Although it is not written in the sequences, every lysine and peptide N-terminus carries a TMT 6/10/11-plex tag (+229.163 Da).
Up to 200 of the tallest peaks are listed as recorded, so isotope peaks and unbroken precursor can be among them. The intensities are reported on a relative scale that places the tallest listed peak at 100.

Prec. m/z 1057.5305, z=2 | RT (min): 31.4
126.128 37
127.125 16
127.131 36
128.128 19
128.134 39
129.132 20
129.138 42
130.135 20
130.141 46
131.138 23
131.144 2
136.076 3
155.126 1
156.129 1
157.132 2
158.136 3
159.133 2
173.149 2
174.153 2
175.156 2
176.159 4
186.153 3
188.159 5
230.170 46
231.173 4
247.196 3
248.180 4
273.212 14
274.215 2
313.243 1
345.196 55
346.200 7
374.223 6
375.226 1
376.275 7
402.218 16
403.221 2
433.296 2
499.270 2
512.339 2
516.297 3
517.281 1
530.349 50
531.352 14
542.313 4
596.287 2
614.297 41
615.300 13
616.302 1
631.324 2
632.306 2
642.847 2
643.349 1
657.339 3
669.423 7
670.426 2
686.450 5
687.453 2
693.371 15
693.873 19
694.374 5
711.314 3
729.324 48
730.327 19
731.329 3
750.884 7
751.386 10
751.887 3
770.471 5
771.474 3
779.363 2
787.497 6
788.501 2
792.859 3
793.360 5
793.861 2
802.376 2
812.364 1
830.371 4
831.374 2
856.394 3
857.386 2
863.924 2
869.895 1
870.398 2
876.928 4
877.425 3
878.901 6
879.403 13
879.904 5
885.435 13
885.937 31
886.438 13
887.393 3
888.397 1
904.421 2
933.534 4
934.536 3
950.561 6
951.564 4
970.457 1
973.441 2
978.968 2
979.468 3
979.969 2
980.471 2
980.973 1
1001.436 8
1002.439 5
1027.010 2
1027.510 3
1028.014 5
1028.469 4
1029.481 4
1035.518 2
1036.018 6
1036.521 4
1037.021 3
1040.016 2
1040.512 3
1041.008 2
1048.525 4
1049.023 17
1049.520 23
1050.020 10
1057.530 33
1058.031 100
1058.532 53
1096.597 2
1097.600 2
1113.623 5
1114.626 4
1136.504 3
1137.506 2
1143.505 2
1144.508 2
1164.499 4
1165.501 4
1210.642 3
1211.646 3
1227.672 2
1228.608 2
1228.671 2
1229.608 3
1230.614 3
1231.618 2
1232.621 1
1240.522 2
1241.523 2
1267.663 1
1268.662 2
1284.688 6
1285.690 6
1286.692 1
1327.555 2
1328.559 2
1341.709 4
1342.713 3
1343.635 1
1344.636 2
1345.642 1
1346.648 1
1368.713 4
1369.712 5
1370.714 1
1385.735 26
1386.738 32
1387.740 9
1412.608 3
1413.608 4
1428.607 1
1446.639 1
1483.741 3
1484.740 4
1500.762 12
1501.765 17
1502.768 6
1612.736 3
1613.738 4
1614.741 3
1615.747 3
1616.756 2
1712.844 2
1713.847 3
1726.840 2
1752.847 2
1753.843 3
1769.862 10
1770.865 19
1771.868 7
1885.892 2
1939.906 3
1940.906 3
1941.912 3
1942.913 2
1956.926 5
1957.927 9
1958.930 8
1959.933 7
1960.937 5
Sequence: DGPDDTGNYYTRPGK [very strong]
Modifications: only the fixed ones
Molecular formula: C86[13C]8H142N22[15N]2O31
Mass error: -0.8 ppm
Share of listed intensity explained: 71%
Backbone bonds with an ion: 14 of 14
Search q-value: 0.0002
Protein: Cytochrome c1, heme protein, mitochondrial (Cyt-c1, Q9VRL0)
Neutral mass: 2113.046 Da
Residues the ladder does not order: none
Peak assignments:
* 345.196 = b(1)
* 530.349 = y(3)
* 729.324 = b(5)
* 130.141 = tag reporter
* 230.170 = whole tag
* 129.138 = tag reporter
* 614.297 = b(4)
* 128.134 = tag reporter
* 126.128 = tag reporter
* 127.131 = tag reporter
* 1057.530 = prec++
* 1386.738 = y(10) isotope
* 1385.735 = y(10)
* 131.138 = tag reporter
* 1049.520 = prec-NH3++ isotope
* 129.132 = tag reporter
* 130.135 = tag reporter
* 730.327 = b(5) isotope
* 1770.865 = y(14) isotope
* 128.128 = tag reporter
* 693.873 = y(10)++ isotope
* 1501.765 = y(11) isotope
* 1049.023 = prec-NH3++
* 127.125 = tag reporter
* 402.218 = b(2)
* 693.371 = y(10)++
* 531.352 = y(3) isotope
* 885.435 = y(14)++
* 615.300 = b(4) isotope
* 1500.762 = y(11)
* 1050.020 = prec-NH3++ 2nd isotope
* 1769.862 = y(14)
* 751.386 = y(11)++ isotope
* 1387.740 = y(10) 2nd isotope
* 1001.436 = b(8)
* 376.275 = y(1)
* 1771.868 = y(14) 2nd isotope
* 750.884 = y(11)++
* 669.423 = y(4)-NH3
* 346.200 = b(1) isotope
* 1285.690 = y(9) isotope
* 1284.688 = y(9)
* 374.223 = a(2)
* 950.561 = y(6)
* 1502.768 = y(11) 2nd isotope
* 787.497 = y(5)
* 770.471 = y(5)-NH3
* 686.450 = y(4)
* 694.374 = y(10)++ 2nd isotope
* 793.360 = b(12)++ isotope
* 1113.623 = y(7)
* 1002.439 = b(8) isotope
* 1369.712 = y(10)-NH3 isotope
* 1368.713 = y(10)-NH3
* 1164.499 = b(9)
* 951.564 = y(6) isotope
* 231.173 = whole tag isotope
* 933.534 = y(6)-NH3
* 1048.525 = prec-H2O++
* 830.371 = b(6)
* 1114.626 = y(7) isotope
* 1484.740 = y(11)-NH3 isotope
* 1165.501 = b(9) isotope
* 876.928 = y(14)-NH3++
* 751.887 = y(11)++ 2nd isotope
* 136.076 = immonium Y
* 1483.741 = y(11)-NH3
* 792.859 = b(12)++
* 1210.642 = y(8)-NH3
* 1136.504 = a(9)
* 1713.847 = y(13) isotope
* 1211.646 = y(8)-NH3 isotope
* 711.314 = b(5)-H2O
* 731.329 = b(5) 2nd isotope
* 1753.843 = y(14)-NH3 isotope
* 887.393 = b(7)
* 934.536 = y(6)-NH3 isotope
* 877.425 = y(14)-NH3++ isotope
* 771.474 = y(5)-NH3 isotope
* 1752.847 = y(14)-NH3
* 788.501 = y(5) isotope
* 433.296 = y(2)
* 403.221 = b(2) isotope
* 670.426 = y(4)-NH3 isotope
* 512.339 = y(3)-H2O
* 1328.559 = b(10) isotope
* 1137.506 = a(9) isotope
* 1096.597 = y(7)-NH3
* 499.270 = b(3)
* 1327.555 = b(10)
* 131.144 = tag reporter
* 973.441 = a(8)
* 870.398 = b(14)++ isotope
* 1227.672 = y(8)
* 802.376 = a(6)
* 596.287 = b(4)-H2O
* 1712.844 = y(13)
* 831.374 = b(6) isotope
* 687.453 = y(4) isotope
* 793.861 = b(12)++ 2nd isotope
* 1228.671 = y(8) isotope
* 1097.600 = y(7)-NH3 isotope
* 1268.662 = y(9)-NH3 isotope
* 642.847 = y(9)++
* 1428.607 = b(11)
* 1286.692 = y(9) 2nd isotope
* 616.302 = b(4) 2nd isotope
* 888.397 = b(7) isotope
* 1370.714 = y(10)-NH3 2nd isotope
* 1267.663 = y(9)-NH3
* 643.349 = y(9)++ isotope
* 375.226 = a(2) isotope
* 812.364 = b(6)-H2O
* 869.895 = b(14)++

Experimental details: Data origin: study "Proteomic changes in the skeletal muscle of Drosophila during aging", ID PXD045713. Biological source: Drosophila melanogaster. Sample conditions: run type: fraction series; strain: w1118; material: thorax (skeletal muscle), male; mixed conditions: age 1 week and 8 weeks; fraction: 5. Digested with trypsin. Fragmentation by HCD; spectra measured on Orbitrap Fusion.